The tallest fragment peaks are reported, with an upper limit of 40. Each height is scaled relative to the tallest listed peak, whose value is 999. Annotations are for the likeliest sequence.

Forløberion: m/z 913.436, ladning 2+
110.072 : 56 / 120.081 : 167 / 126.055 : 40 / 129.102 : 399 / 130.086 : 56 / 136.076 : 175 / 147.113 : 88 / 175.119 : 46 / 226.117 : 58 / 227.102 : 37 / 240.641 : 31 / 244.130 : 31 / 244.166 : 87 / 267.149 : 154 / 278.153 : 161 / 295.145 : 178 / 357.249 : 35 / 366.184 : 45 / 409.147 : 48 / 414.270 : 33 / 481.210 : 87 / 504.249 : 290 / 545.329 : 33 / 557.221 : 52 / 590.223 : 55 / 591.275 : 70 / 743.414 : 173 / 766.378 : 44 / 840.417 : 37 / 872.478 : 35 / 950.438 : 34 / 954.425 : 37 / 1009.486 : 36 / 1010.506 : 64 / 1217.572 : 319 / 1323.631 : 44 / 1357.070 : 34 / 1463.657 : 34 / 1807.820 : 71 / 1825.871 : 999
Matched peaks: 147.113 (y1 +K) | 278.153 (y2 +M) | 504.249 (y4 +PE) | 591.275 (y5 +S) | 1217.572 (y11) | 766.378 (y14²⁺ +ADK) | 295.145 (b2 +FF) | 366.184 (b3 +A) | 481.210 (b4 +D) | 950.438 (b8) | 129.102 (y1-H2O) | 130.086 (y1-NH3) | 267.149 (a2) | 1825.871 (p) | 120.081 (Imm-F)
Sequence: FFADKPDEATLSPEMK
ID confidence: 0.99
Close rivals: none close
Formula: C82H124N18O27S; Calculated mass: 1824.8604 Da; Intensity explained: 69%; Bond coverage: 9 of 15; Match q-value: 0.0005; Protein: Kinetoplastid membrane protein 11 (KMP-11/1, P69300); Position in protein: 30-45; Order taken from the database: P6-E8, A9-L11, P13-E14

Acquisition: Species sampled: Trypanosoma brucei. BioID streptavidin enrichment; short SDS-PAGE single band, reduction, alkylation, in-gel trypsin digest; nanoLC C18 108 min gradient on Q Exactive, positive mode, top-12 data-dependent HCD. Sample conditions: material: cells; time: bloodstream form. Digestion: trypsin. Instrument | Q Exactive. Multiply charged fragments may be listed at their singly charged m/z, since the data were charge-deconvoluted.